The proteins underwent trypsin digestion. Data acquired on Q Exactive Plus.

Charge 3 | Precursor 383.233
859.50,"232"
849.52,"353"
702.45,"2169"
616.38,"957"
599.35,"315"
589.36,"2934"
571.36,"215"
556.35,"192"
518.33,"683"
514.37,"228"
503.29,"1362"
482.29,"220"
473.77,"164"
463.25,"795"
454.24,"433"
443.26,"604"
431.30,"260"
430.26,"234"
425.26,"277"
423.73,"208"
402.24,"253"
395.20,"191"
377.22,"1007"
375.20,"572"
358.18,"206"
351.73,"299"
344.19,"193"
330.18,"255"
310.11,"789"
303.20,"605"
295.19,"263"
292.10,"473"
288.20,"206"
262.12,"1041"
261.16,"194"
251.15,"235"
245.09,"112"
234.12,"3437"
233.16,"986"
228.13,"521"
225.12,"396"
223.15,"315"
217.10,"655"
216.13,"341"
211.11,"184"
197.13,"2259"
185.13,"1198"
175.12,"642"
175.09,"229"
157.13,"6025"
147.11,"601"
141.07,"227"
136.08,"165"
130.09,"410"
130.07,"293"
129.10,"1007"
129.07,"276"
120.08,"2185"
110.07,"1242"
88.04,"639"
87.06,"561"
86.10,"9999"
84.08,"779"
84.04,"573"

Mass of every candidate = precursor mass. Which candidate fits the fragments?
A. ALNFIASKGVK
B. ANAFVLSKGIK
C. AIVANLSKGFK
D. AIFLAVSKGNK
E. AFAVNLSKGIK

Best fit: A

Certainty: 0.99
Assignments: 84.08 [imm(K-NH3)], 86.10 [imm(L/I)], 87.06 [imm(N)], 120.08 [imm(F)], 129.10 [y1-H2O], 130.09 [y1-NH3], 147.11 [y1], 157.13 [a2], 185.13 [b2], 216.13 [SK internal], 228.13 [LN internal], 233.16 [FI-CO internal], 234.12 [NF-CO internal], 261.16 [FI internal], 262.12 [NF internal], 295.19 [y6^2], 303.20 [y3], 344.19 [ASKG internal], 351.73 [y7^2], 375.20 [LNF internal], 425.26 [y8^2], 431.30 [y4], 473.77 [y9-NH3^2], 482.29 [y9^2], 518.33 [y5], 571.36 [y6-H2O], 589.36 [y6], 702.45 [y7], 849.52 [y8]